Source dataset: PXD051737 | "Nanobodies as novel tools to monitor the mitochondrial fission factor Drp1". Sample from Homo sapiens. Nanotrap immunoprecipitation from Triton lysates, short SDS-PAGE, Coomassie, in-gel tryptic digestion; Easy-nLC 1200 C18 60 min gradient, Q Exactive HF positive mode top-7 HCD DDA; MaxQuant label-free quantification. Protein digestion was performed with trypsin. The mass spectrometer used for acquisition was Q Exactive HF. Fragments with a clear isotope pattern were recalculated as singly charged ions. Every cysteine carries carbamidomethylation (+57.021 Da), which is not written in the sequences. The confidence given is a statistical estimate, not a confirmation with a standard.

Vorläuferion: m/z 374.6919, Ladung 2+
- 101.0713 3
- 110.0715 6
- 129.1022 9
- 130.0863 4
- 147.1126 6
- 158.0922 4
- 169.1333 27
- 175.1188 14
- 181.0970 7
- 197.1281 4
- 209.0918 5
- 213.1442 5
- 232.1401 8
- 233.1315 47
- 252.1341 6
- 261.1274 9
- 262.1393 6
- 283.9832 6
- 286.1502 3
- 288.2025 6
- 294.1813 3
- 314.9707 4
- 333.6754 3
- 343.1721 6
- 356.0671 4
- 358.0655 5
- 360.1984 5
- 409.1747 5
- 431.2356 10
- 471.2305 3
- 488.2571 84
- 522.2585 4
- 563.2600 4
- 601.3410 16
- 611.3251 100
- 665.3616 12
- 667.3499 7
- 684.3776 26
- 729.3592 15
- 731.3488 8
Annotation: 101.0713 immonium Q; 158.0922 y1-NH3; 175.1188 y1; 197.1281 b2-CH4SO; 232.1401 y2; 233.1315 a2; 261.1274 b2; 343.1721 y3-NH3; 360.1984 y3; 431.2356 y4; 471.2305 y5-NH3; 488.2571 y5; 601.3410 y6
Sequence: M[Oxidation]LGAQGR
How sure: 99%
PTMs: oxidation on M1; Calculated monoisotopic mass: 747.3698 Da; Mass error: -0.7 ppm; Explained intensity: 42%; Bonds covered: 6 of 6; Neutral mass: 747.369 Da; Order taken from the database: none